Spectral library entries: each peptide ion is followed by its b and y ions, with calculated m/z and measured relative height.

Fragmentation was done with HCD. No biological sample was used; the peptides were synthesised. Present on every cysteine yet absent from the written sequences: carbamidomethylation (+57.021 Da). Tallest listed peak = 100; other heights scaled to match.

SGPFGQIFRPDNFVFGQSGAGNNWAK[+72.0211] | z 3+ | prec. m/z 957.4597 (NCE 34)
110.071   19 y1++; 242.114   39 b3+; 389.182   13 b4+; 446.203   30 b5+
658.823   35 b12++; 687.346   14 b7+; 732.357   35 b13++; 761.358   15 y6+
889.416   19 y8+; 990.516   100 b9+; 1202.595   28 b11+; 1316.638   43 b12+
1463.707   32 b13+; 1562.775   49 b14+

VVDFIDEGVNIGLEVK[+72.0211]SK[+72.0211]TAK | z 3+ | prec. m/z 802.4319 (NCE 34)
147.113   35 y1+; 199.144   27 b2+; 218.150   24 y2+; 314.171   46 b3+
319.198   32 y3+; 403.735   8 y6++; 453.269   11 y7++; 461.239   21 b4+
519.314   31 y4+; 574.324   15 b5+; 574.332   15 y9++; 606.346   84 y5+
689.350   11 b6+; 806.462   94 y6+; 875.415   25 b8+; 905.530   76 y7+
974.483   12 b9+; 1034.573   69 y8+; 1088.526   19 b10+; 1147.657   21 y9+
1201.610   9 b11+; 1204.678   100 y10+; 1431.805   13 y12+

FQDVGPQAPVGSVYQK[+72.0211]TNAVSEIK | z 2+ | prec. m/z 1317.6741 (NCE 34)
147.113   14 y1+; 260.197   27 y2+; 276.134   42 b2+; 389.239   6 y3+
391.161   100 b3+; 476.271   58 y4+; 490.230   13 b4+; 547.251   9 b5+
575.340   25 y5+; 644.304   6 b6+; 646.377   28 y6+; 760.420   40 y7+
772.362   11 b7+; 843.400   28 b8+; 861.468   62 y8+; 896.478   16 y16++
940.452   4 b9+; 1039.521   5 b10+; 1044.552   7 y19++; 1061.584   45 y9+
1073.063   5 y20++; 1096.542   3 b11+; 1189.642   30 y10+; 1352.706   58 y11+
1451.774   14 y12+; 1538.806   16 y13+; 1595.828   52 y14+; 1694.896   8 y15+
1791.949   100 y16+; 1862.986   17 y17+

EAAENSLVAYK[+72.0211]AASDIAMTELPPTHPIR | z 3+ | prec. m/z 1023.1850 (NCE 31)
175.119   23 y1+; 201.087   47 b2+; 272.124   17 b3+; 288.203   56 y2+
312.185   4 y5++; 385.256   13 y3+; 401.167   1 b4+; 409.238   13 y7++
515.210   2 b5+; 522.315   2 y4+; 530.301   3 y9++; 602.242   1 b6+
715.326   10 b7+; 738.406   9 y13++; 739.362   6 b14++; 795.919   5 y14++
814.394   13 b8+; 817.468   100 y7+; 839.435   3 y15++; 874.954   1 y16++
910.472   22 y17++; 930.552   25 y8+; 1048.495   7 b10+; 1059.595   4 y9+
1092.062   6 y19++; 1127.580   22 y20++; 1160.642   22 y10+; 1177.115   27 y21++
1233.657   8 y22++; 1273.620   4 b24++; 1277.173   38 y23++; 1291.683   12 y11+
1334.194   4 y24++; 1362.720   32 y12+; 1475.804   4 y13+; 1590.831   2 y14+
1748.900   10 y16+; 1819.937   1 y17+

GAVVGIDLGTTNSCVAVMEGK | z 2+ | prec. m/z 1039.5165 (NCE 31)
129.066   26 b2+; 147.113   7 y1+; 204.134   29 y2+; 228.134   100 b3+
327.203   27 b4+; 333.177   10 y3+; 384.224   36 b5+; 464.217   71 y4+
497.308   23 b6+; 563.286   23 y5+; 612.335   27 b7+; 634.323   36 y6+
725.419   6 b8+; 733.391   11 y7+; 782.441   4 b9+; 791.366   2 y15++
883.488   4 b10+; 893.422   10 y8+; 925.953   1 y18++; 980.454   17 y9+
1094.497   9 y10+; 1195.545   19 y11+; 1296.592   12 y12+; 1353.614   47 y13+
1466.698   13 y14+; 1581.725   25 y15+; 1694.809   1 y16+; 1751.830   9 y17+

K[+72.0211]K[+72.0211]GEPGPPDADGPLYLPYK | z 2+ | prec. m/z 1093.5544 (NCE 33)
147.113   38 y1+; 310.176   29 y2+; 401.239   74 b2+; 407.229   100 y3+
458.261   95 b3+; 520.313   36 y4+; 587.304   60 b4+; 723.369   43 y13++
950.535   62 y8+; 1445.731   29 y13+; 1599.805   51 y15+

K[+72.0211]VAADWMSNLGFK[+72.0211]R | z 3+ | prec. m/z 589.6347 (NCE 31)
175.119   27 y1+; 300.192   11 b2+; 371.229   25 b3+; 442.266   6 b4+
522.303   8 y3+; 557.293   13 b5+; 579.325   100 y4+; 663.319   2 y10++
692.409   19 y5+; 743.372   14 b6+; 806.452   19 y6+; 893.484   19 y7+
1024.524   2 y8+

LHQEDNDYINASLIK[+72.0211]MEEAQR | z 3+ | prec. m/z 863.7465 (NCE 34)
175.119   50 y1+; 251.150   19 b2+; 303.178   13 y2+; 374.215   23 y3+
379.209   8 b3+; 426.678   6 b7++; 482.232   8 y7++; 503.257   24 y4+
508.209   12 b8++; 623.278   5 b5+; 632.300   33 y5+; 657.291   15 b11++
763.340   80 y6+; 852.348   40 b7+; 963.456   100 y7+; 1015.412   62 b8+
1076.541   72 y8+; 1128.496   29 b9+; 1189.625   23 y9+; 1242.539   7 b10+
1276.657   29 y10+; 1347.694   8 y11+; 1400.608   7 b12+; 1461.737   15 y12+
1513.692   6 b13+